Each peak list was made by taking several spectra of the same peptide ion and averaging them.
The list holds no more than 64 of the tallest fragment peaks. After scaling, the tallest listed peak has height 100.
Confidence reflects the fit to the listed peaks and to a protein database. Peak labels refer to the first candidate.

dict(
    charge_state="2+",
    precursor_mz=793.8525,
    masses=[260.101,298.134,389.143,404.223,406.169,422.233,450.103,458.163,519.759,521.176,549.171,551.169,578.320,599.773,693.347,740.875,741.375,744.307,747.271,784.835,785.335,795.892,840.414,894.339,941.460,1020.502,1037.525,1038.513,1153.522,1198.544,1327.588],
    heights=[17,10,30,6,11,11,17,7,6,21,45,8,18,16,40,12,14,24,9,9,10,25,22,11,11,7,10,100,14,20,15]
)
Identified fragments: 422.233 -> y3 +QFK | 578.320 -> y5 +GV | 693.347 -> y6 +N(deam) | 840.414 -> y7 +F | 941.460 -> y8 +T | 1038.513 -> y9 +P | 519.759 -> y9(2+) | 1198.544 -> y10 +C(cam) | 599.773 -> y10(2+) | 1327.588 -> y11 +E | 744.307 -> y12(2+) +C(cam) | 260.101 -> b2 +VC(cam) | 389.143 -> b3 +E | 549.171 -> b4 +C(cam) | 747.271 -> b6 +PT | 894.339 -> b7 +F | 404.223 -> y3-H2O | 1020.502 -> y9-H2O | 521.176 -> a4 | 784.835 -> prec-H2O(2+) | 785.335 -> prec-NH3(2+) | 450.103 -> int C(cam)EC(cam)
Proposed peptides: {"VC(cam)EC(cam)PTFN(deam)GVQFK": "near certain, 99%"}
Modified residues: carbamidomethylation on C2, carbamidomethylation on C4 and deamidation on N8
Chemical formula: C69H103N17O22S2

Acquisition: This sample is of Zea mays origin. MS/MS fragmentation: CID.